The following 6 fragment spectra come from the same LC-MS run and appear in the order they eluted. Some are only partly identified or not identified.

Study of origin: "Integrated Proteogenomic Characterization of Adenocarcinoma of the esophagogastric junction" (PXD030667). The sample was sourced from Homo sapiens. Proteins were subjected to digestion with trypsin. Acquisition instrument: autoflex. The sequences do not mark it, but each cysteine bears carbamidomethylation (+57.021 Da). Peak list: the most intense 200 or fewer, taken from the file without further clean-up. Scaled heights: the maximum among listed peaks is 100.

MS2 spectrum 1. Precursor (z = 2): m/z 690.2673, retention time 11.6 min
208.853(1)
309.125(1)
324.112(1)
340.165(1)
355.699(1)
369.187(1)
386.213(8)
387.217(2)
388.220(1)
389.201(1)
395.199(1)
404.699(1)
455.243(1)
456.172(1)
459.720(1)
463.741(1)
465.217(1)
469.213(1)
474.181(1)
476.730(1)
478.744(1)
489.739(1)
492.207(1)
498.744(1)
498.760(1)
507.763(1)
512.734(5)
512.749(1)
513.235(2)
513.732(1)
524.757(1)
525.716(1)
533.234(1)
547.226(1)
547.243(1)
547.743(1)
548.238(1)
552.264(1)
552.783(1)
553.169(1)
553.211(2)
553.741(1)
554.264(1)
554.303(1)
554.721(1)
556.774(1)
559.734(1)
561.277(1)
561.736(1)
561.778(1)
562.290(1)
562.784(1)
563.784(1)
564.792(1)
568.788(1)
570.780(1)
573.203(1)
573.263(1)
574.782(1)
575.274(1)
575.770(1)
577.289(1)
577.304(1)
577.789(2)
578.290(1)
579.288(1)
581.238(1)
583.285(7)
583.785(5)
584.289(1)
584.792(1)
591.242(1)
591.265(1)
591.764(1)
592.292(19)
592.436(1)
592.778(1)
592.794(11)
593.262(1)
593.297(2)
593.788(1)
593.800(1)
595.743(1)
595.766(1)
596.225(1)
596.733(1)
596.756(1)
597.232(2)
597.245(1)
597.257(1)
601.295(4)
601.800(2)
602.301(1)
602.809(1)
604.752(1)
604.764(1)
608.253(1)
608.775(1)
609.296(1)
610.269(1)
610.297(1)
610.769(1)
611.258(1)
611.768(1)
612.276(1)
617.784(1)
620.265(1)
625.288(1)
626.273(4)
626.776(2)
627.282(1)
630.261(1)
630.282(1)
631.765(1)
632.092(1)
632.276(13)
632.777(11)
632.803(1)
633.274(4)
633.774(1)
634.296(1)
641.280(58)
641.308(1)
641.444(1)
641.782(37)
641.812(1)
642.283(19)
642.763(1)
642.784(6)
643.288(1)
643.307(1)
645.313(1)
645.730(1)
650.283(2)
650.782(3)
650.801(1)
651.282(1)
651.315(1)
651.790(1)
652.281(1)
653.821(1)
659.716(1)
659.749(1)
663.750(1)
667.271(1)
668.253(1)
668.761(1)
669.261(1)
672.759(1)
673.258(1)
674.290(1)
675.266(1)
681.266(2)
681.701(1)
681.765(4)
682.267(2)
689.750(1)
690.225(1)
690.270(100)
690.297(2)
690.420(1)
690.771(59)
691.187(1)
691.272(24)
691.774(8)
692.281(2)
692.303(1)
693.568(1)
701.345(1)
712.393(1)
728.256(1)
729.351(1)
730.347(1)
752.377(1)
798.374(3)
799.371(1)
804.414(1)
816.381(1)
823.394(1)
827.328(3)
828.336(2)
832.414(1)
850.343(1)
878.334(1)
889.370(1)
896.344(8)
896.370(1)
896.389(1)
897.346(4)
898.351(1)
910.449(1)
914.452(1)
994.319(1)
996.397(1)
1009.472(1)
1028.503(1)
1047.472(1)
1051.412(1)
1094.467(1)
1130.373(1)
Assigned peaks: 355.699 [y7-H3PO4++]; 369.187 [y4-NH3]; 386.213 [y4]; 387.217 [y4 isotope]; 388.220 [y4 2nd isotope]; 404.699 [y7++]; 455.243 [y5-H3PO4]; 463.741 [y9-H3PO4++]; 469.213 [y8++]; 474.181 [b5-H3PO4]; 512.734 [y9++]; 513.235 [y9++ isotope]; 513.732 [y9++ 2nd isotope]; 525.716 [b10-H3PO4++]; 547.243 [y10-H3PO4++]; 547.743 [y10-H3PO4++ isotope]; 553.211 [y5]; 554.303 [y6-H3PO4]; 596.225 [y10++]; 630.282 [b6-H3PO4]; 641.280 [p-H3PO4++]; 641.782 [p-H3PO4++ isotope]; 642.283 [p-H3PO4++ 2nd isotope]; 642.784 [p-H3PO4++ 3rd isotope]; 652.281 [y6]; 681.266 [p-H2O++]; 681.765 [p-NH3++]; 682.267 [p-NH3++ isotope]; 690.270 [p++]; 690.771 [p++ isotope]; 691.272 [p++ 2nd isotope]; 691.774 [p++ 3rd isotope]; 728.256 [b6]; 729.351 [b7-H3PO4]; 827.328 [b7]; 828.336 [b7 isotope]; 896.344 [b8-H3PO4]; 897.346 [b8-H3PO4 isotope]; 898.351 [b8-H3PO4 2nd isotope]; 994.319 [b8]; 1130.373 [b10-H2O]
Assignment: TSS(+79.97)SERVS(+79.97)PGGR (strong, 85%); or TSSS(+79.97)ERVS(+79.97)PGGR (very weak, 10%)
Too few site-determining ions to place the modification firmly.
Explained intensity: 69% | Bond coverage: 7 of 11

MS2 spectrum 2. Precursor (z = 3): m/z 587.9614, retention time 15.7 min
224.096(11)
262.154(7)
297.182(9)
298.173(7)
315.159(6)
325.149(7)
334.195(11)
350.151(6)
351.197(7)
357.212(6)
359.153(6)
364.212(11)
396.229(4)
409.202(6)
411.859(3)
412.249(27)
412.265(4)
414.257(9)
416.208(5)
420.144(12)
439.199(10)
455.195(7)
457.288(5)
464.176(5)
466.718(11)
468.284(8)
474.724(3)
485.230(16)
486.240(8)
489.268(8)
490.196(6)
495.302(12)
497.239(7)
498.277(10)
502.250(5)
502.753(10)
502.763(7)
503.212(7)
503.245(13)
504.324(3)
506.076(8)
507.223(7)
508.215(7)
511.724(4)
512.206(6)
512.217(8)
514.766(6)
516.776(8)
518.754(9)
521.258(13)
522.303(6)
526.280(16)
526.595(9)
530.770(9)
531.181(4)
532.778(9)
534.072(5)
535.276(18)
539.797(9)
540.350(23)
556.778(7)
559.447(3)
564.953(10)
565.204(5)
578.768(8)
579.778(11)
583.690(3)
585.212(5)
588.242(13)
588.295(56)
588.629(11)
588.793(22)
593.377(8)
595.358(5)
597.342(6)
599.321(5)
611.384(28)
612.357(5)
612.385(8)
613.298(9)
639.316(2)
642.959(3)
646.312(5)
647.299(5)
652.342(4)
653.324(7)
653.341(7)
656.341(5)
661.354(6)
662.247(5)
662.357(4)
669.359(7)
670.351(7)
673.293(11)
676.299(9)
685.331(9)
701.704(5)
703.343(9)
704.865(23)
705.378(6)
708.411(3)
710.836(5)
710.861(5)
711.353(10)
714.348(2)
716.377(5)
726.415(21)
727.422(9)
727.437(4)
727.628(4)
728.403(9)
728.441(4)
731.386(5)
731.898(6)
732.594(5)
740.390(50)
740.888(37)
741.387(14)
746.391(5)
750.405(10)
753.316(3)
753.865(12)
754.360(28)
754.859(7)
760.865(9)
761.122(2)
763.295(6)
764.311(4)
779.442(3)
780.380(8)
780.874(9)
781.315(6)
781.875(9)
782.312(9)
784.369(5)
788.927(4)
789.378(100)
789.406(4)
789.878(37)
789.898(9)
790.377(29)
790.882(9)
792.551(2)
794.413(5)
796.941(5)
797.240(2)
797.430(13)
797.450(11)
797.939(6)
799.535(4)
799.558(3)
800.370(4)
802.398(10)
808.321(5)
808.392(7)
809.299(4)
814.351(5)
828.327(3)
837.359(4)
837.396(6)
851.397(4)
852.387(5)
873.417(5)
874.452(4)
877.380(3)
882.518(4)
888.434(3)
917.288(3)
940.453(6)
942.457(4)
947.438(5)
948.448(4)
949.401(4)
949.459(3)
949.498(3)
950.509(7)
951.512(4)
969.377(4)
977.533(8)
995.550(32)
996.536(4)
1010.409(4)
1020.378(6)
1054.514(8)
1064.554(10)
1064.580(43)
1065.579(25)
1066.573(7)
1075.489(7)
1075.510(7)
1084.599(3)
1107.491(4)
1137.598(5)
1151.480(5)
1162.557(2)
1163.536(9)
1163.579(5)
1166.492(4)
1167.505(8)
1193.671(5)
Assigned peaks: 298.173 [y3-NH3]; 359.153 [int(TADA)]; 412.249 [y4]; 489.268 [y10-H2O++]; 498.277 [y10++]; 540.350 [y5]; 611.384 [y6]; 612.385 [y6 isotope]; 661.354 [y13-H3PO4++]; 669.359 [b7-H3PO4]; 704.865 [y14-H3PO4++]; 708.411 [y7-H2O]; 710.861 [b15-H3PO4++]; 726.415 [y7]; 727.422 [y7 isotope]; 740.390 [y15-H3PO4++]; 740.888 [y15-H3PO4++ isotope]; 741.387 [y15-H3PO4++ 2nd isotope]; 753.865 [y14++]; 779.442 [y8-H2O]; 780.380 [y15-H2O++]; 780.874 [y15-NH3++]; 789.378 [y15++]; 789.878 [y15++ isotope]; 790.377 [y15++ 2nd isotope]; 790.882 [y15++ 3rd isotope]; 796.941 [y16-H3PO4++]; 797.450 [y8]; 808.392 [b16++]; 837.396 [y16-NH3++]; 947.438 [b9-H2O]; 948.448 [b9-H2O isotope]; 949.459 [b9-H2O 2nd isotope]; 977.533 [y10-H2O]; 995.550 [y10]; 1064.580 [y11-H3PO4]; 1065.579 [y11-H3PO4 isotope]; 1066.573 [y11-H3PO4 2nd isotope]; 1151.480 [b11]; 1162.557 [y11]
Assignment: ALASEKS(+79.97)PTADAKPAPK (strong, 95%)
Explained intensity: 37% | Bond coverage: 10 of 16

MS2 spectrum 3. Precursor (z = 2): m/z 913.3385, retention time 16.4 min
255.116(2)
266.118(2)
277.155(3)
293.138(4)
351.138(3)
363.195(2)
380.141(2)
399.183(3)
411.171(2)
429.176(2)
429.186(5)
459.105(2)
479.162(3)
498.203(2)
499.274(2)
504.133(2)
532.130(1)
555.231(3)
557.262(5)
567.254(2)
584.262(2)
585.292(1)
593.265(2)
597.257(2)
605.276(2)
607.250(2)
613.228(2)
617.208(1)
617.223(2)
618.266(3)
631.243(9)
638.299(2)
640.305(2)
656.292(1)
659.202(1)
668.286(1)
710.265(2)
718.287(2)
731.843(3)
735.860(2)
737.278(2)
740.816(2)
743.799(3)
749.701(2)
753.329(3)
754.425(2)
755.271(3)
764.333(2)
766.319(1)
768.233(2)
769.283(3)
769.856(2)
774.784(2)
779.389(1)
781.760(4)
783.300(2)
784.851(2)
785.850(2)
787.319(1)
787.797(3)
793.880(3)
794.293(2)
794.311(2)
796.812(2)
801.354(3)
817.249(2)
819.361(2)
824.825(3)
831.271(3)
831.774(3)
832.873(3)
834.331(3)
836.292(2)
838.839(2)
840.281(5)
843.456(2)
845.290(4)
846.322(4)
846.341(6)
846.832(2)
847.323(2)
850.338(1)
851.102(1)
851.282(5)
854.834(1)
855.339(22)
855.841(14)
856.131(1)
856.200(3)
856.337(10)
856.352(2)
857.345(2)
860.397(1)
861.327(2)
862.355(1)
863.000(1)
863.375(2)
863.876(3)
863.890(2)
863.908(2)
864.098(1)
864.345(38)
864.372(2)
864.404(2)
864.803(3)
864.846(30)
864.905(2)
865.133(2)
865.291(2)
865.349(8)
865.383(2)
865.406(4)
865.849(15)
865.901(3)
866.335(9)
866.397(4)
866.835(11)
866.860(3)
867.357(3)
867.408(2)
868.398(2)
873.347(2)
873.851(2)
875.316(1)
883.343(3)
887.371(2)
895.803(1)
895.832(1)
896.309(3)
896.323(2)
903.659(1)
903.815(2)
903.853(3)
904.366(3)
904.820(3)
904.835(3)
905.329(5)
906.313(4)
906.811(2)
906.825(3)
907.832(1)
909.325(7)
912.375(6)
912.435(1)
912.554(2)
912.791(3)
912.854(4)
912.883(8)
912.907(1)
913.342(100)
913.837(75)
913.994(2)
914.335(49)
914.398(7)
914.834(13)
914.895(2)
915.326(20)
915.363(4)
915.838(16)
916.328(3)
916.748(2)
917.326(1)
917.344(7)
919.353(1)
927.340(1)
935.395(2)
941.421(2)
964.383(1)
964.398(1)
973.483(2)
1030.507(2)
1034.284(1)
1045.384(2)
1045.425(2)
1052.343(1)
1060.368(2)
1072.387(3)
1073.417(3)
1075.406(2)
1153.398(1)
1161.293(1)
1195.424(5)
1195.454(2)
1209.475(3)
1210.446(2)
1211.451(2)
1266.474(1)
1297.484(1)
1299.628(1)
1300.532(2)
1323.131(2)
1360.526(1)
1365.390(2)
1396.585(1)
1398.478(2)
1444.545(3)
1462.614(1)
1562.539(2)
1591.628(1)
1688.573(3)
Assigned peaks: 266.118 [b2]; 411.171 [b3-H2O]; 429.186 [b3]; 498.203 [b4-H2O]; 613.228 [b5-H2O]; 617.223 [y5]; 631.243 [b5]; 656.292 [y6-H3PO4]; 794.311 [b6]; 819.361 [y7-H3PO4]; 831.271 [b13-H2O++]; 831.774 [b13-H2O++ isotope]; 836.292 [y13-NH3++]; 840.281 [b13++]; 864.345 [p-H3PO4++]; 904.820 [p-NH3++]; 905.329 [p-NH3++ isotope]; 909.325 [b7]; 917.344 [y7]; 1072.387 [b8]; 1195.424 [y9]; 1209.475 [b9]; 1688.573 [y13]
Assignment: HQYSDYDYHS(+79.97)SSEK (weak, 40%); or HQYSDYDYHSS(+79.97)SEK (very weak, 25%); or HQYSDYDYHSSS(+79.97)EK (very weak, 15%); or HQYSDYDY(+79.97)HSSSEK (very weak, 15%)
Too few site-determining ions to place the modification firmly.

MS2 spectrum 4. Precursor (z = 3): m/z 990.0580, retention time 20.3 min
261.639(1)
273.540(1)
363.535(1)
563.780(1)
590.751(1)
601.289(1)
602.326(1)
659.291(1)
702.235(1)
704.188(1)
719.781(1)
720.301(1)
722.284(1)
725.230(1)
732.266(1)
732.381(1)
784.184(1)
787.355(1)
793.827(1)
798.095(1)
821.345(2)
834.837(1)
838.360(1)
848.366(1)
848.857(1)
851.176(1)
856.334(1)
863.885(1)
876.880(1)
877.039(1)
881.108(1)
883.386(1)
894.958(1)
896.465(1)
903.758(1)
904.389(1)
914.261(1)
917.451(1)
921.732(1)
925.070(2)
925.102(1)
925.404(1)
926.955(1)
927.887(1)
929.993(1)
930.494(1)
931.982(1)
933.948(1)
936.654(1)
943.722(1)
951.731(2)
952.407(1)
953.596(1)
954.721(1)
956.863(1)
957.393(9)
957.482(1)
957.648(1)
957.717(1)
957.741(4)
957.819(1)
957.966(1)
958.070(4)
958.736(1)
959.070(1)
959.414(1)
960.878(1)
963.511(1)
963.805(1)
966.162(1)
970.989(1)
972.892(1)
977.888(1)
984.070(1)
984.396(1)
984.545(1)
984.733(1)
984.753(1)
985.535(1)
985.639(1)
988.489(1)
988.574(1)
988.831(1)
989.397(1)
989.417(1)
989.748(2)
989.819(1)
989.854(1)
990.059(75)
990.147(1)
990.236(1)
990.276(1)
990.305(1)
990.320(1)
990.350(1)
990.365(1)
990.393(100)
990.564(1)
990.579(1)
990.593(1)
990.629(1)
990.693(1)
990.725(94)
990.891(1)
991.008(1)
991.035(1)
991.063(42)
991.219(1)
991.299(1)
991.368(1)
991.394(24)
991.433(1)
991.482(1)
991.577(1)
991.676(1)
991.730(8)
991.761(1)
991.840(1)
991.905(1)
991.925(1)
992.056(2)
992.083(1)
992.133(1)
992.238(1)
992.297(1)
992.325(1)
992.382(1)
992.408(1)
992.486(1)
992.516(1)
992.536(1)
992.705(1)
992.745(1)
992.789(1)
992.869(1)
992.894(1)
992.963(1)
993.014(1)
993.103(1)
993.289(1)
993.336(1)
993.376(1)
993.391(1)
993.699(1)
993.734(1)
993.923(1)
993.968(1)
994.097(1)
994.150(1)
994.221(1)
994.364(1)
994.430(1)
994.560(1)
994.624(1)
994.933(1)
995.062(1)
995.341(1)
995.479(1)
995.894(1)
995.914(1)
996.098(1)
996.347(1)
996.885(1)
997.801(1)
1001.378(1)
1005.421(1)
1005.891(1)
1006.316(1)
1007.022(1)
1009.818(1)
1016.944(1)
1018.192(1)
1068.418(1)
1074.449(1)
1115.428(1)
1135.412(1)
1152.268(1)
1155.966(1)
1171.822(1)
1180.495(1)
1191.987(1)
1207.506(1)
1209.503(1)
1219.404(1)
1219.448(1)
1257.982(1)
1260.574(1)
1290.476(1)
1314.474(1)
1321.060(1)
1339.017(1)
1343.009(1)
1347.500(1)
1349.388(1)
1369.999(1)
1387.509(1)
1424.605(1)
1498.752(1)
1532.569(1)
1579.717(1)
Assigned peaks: 590.751 [b9++]; 602.326 [y8]; 834.837 [b13++]; 957.393 [p-H3PO4+++]; 972.892 [y19++]; 990.059 [p+++]; 1005.891 [b17-H3PO4++]; 1180.495 [b9]; 1219.448 [b20++]; 1290.476 [b22++]; 1347.500 [b24++]; 1369.999 [y25-NH3++]
Assignment: LVEDERS(+79.97)DREETESS(+79.97)EGEEAAAGGGAK (weak, 45%); or LVEDERS(+79.97)DREETES(+79.97)SEGEEAAAGGGAK (weak, 40%)
Too few site-determining ions to place the modification firmly.

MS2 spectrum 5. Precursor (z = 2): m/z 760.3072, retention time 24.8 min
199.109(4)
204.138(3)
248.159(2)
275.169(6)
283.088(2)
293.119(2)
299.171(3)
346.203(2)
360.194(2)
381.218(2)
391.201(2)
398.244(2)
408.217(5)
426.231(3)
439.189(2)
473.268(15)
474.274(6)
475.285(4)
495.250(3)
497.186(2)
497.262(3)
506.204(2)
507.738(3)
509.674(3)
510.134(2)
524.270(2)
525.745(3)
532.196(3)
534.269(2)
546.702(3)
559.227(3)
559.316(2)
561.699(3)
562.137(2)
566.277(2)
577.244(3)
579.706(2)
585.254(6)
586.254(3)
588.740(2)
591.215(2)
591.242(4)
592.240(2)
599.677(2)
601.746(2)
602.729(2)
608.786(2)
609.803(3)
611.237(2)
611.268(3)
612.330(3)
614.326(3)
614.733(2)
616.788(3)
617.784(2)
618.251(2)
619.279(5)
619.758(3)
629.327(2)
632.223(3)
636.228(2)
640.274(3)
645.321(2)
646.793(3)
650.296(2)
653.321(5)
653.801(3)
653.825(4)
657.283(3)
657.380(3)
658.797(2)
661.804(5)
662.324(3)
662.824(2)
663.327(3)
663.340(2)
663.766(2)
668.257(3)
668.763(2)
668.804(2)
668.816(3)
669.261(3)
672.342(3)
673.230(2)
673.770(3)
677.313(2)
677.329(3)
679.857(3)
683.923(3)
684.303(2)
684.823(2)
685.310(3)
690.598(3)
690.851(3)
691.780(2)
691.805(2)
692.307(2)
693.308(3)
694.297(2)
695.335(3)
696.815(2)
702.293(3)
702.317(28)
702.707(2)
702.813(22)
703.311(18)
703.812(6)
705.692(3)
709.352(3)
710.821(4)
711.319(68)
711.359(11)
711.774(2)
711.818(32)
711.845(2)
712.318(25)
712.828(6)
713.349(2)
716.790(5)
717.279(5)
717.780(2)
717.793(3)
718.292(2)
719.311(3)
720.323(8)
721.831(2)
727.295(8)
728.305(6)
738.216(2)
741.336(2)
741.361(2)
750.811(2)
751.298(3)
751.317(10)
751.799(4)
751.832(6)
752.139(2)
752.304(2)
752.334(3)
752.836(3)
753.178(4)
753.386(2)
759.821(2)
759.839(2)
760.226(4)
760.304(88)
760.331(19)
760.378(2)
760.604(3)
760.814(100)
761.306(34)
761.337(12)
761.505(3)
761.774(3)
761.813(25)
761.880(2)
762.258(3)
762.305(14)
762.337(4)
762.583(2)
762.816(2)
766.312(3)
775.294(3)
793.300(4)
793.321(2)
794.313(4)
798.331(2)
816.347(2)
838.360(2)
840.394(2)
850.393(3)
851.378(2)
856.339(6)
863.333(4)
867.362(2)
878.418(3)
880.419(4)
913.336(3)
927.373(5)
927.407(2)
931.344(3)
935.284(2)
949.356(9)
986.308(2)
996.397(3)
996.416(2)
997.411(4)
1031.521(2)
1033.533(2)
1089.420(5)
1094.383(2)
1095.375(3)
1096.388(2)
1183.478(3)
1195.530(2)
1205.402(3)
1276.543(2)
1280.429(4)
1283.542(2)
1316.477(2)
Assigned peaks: 275.169 [y3]; 408.217 [b4-H2O]; 426.231 [b4]; 473.268 [y5]; 474.274 [y5 isotope]; 495.250 [b5-H3PO4]; 619.279 [y12-H3PO4++]; 629.327 [y7-H3PO4]; 640.274 [y6]; 668.257 [y12++]; 668.763 [y12++ isotope]; 669.261 [y12++ 2nd isotope]; 695.335 [b7-H3PO4]; 711.319 [p-H3PO4++]; 711.818 [p-H3PO4++ isotope]; 712.318 [p-H3PO4++ 2nd isotope]; 716.790 [y13++]; 727.295 [y7]; 751.298 [p-H2O++]; 751.799 [p-NH3++]; 752.304 [p-NH3++ isotope]; 760.304 [p++]; 775.294 [b7-H2O]; 793.300 [b7]; 856.339 [y8]; 927.373 [y9]; 949.356 [b9-H3PO4]; 996.397 [y10-H3PO4]; 1094.383 [y10]; 1205.402 [y11-NH3]; 1316.477 [b12]
Assignment: SPLQS(+79.97)AESS(+79.97)PTAGK (strong, 90%); or SPLQS(+79.97)AES(+79.97)SPTAGK (very weak, 5%)
Too few site-determining ions to place the modification firmly.
Explained intensity: 31% | Bond coverage: 10 of 13 | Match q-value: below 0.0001

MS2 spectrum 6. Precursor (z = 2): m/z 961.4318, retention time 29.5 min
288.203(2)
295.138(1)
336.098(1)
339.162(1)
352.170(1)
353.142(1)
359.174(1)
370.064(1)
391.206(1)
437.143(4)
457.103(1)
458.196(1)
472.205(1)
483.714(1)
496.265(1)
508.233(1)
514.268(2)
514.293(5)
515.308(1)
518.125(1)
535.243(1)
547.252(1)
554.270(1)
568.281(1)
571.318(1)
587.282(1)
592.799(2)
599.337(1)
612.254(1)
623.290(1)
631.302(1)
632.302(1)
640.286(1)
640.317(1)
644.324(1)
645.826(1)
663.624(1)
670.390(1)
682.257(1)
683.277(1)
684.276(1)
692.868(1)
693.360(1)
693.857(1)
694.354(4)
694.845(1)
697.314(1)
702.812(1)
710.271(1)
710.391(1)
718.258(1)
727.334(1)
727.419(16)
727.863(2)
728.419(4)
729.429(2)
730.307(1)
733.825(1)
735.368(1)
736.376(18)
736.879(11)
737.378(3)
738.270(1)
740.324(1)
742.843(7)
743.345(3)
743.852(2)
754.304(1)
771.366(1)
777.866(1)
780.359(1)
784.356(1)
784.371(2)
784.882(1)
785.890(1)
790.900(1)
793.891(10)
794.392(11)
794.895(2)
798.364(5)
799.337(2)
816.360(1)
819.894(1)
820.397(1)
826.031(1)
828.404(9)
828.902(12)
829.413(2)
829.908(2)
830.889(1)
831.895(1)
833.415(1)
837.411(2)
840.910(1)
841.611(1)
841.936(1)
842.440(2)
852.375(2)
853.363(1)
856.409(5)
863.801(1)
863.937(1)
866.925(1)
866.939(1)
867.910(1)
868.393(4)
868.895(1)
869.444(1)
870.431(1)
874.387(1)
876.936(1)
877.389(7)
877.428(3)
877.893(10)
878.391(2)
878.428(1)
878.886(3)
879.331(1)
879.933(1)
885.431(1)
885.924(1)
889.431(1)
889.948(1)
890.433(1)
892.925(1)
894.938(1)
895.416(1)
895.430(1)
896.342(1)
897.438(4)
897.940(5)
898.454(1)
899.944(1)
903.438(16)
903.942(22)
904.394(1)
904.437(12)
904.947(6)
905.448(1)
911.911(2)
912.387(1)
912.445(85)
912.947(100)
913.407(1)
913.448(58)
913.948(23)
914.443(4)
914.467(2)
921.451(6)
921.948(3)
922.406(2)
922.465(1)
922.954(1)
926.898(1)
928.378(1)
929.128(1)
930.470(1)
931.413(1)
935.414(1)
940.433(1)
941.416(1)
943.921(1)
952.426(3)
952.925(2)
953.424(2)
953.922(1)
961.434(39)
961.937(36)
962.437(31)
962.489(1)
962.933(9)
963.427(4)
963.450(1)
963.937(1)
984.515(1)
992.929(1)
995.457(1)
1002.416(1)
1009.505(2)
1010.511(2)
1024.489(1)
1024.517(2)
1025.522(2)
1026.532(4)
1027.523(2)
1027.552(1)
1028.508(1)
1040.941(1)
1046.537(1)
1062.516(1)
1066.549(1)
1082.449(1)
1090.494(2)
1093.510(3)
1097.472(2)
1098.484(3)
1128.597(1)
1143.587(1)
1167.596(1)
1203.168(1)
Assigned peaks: 288.203 [y2]; 336.098 [b3]; 353.142 [b4-H3PO4]; 370.064 [int(S(+79.97)DS)]; 514.293 [y4]; 592.799 [y11++]; 640.286 [b7-H3PO4]; 670.390 [y5]; 692.868 [y13++]; 697.314 [b8-H3PO4]; 710.271 [a7]; 710.391 [y6-NH3]; 727.419 [y6]; 727.863 [y14-NH3++]; 728.419 [y6 isotope]; 729.429 [y6 2nd isotope]; 736.376 [y14++]; 736.879 [y14++ isotope]; 737.378 [y14++ 2nd isotope]; 738.270 [b7]; 793.891 [y15++]; 794.392 [y15++ isotope]; 794.895 [y15++ 2nd isotope]; 798.364 [b9-H3PO4]; 828.404 [y16-H3PO4++]; 828.902 [y16-H3PO4++ isotope]; 842.440 [y7]; 868.393 [y16-H2O++]; 868.895 [y16-H2O++ isotope]; 874.387 [b17++]; 876.936 [y17-H3PO4++]; 877.389 [y16++]; 877.893 [y16++ isotope]; 878.391 [y16++ 2nd isotope]; 878.886 [y16++ 3rd isotope]; 895.416 [b10-H3PO4]; 896.342 [b9]; 912.445 [p-H3PO4++]; 912.947 [p-H3PO4++ isotope]; 913.448 [p-H3PO4++ 2nd isotope]; 913.948 [p-H3PO4++ 3rd isotope]; 952.426 [p-H2O++]; 952.925 [p-H2O++ isotope]; 953.424 [p-H2O++ 2nd isotope]; 953.922 [p-H2O++ 3rd isotope]; 961.434 [p++]; 961.937 [p++ isotope]; 962.437 [p++ 2nd isotope]; 962.933 [p++ 3rd isotope]; 1009.505 [y9-NH3]; 1010.511 [y9-NH3 isotope]; 1026.532 [y9]; 1097.472 [b12-H3PO4]
Assignment: APS(+79.97)DSSLGTPSDGRPELR (very strong, 99%)
Explained intensity: 70% | Bond coverage: 12 of 17